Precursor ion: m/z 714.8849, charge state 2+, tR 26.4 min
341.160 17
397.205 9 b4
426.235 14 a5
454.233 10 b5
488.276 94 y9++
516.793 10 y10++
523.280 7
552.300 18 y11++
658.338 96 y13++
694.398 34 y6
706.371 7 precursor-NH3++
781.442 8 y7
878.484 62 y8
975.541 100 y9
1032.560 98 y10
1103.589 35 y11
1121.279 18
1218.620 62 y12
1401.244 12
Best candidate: LPDAGPPSPATHLR 99%
Mods: none | Theoretical neutral mass: 1427.7521 Da | Mass error: +2.2 ppm | Share of listed intensity explained: 92% | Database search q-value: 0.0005 | Neutral mass: 1427.755 Da | Stretches of unproven order: P9-R14

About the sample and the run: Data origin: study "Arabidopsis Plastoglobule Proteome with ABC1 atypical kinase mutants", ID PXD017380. The sample material stems from Arabidopsis thaliana. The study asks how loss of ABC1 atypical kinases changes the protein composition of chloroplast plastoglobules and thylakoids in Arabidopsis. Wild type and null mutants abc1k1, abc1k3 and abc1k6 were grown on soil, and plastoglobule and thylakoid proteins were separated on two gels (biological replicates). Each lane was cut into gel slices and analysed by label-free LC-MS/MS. The sample: strain: Col-0; time: 2.5 weeks growth; medium: soil, 16 hour photoperiod. For digestion, trypsin was used. The instrument was Q Exactive.